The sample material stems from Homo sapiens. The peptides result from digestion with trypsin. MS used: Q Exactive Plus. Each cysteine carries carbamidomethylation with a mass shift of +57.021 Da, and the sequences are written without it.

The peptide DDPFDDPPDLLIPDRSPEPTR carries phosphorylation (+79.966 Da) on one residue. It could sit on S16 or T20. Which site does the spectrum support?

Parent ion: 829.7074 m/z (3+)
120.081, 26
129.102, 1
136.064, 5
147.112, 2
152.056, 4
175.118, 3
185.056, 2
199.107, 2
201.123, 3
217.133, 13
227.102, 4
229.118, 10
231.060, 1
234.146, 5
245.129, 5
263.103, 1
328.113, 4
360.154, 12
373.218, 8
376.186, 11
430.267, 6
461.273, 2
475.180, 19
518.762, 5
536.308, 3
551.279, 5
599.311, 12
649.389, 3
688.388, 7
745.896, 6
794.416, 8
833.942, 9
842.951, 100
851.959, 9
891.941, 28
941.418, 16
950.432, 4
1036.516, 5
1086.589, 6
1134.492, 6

The site of modification is S16; the peptide is DDPFDDPPDLLIPDRS[Phospho]PEPTR. Placement on S16 fits y3 at 373.218 and y5 at 599.311; placement on T20 does not.

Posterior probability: 0.99
Peak annotations: 175.118 y1 +R; 373.218 y3 +PT; 599.311 y5 +PE; 1134.492 y9; 891.941 y15^2; 231.060 b2 +DD; 328.113 b3 +P; 475.180 b4 +F; 1036.516 y9-H3PO4; 518.762 y9-H3PO4^2; 688.388 y12-H3PO4^2; 745.896 y13-H3PO4^2; 842.951 y15-H3PO4^2; 199.107 internal PT; 201.123 internal DL-CO; 217.133 internal PF-CO; 227.102 internal PE; 229.118 internal DL; 245.129 internal PF; 263.103 internal FD; 360.154 internal DPF; 536.308 internal PPDLL; 649.389 internal PPDLLI; 120.081 immonium F